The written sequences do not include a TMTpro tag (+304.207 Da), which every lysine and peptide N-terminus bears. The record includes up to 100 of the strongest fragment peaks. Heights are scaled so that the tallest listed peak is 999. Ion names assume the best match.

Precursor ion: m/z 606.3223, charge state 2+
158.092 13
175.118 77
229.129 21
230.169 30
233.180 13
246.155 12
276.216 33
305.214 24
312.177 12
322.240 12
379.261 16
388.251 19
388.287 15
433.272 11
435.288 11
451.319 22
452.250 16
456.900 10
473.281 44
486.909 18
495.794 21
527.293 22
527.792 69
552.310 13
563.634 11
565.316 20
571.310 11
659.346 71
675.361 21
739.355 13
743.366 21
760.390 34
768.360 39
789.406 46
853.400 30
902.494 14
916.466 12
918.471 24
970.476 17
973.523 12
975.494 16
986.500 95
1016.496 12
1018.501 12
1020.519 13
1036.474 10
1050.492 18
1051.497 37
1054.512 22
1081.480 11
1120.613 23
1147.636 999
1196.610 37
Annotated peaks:
* 175.118 = y1 +R
* 246.155 = y2 +A
* 473.281 = y4 +NI
* 659.346 = y6 +GE
* 760.390 = y7 +T
* 452.250 = b1 +M(ox)
* 739.355 = b4 +TGE
* 853.400 = b5 +N
* 158.092 = y1-17
* 229.129 = y2-17
* 743.366 = y7-17
* 675.361 = b4-64
* 789.406 = b5-64
* 973.523 = b7-64
* 305.214 = whole tag
Suggested sequence: M(ox)TGENIAR, probability 0.99
Formula: C43[13C]7H87N13[15N]2O17S
Calculated mass: 1210.6301 Da
Matched intensity: 20%
Backbone bonds with an ion: 6 of 7
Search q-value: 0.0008
Neutral mass: 1210.630 Da
Order taken from the database: G3-E4

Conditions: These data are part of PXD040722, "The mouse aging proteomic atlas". The sample was sourced from Mus musculus. Conditions of this sample: strain: C57BL/6J; genotype: wild type; mixed in run: ages 6, 15, 24 and 30 months. Digestion of the proteins employed trypsin. Spectra were acquired on Orbitrap Fusion Lumos.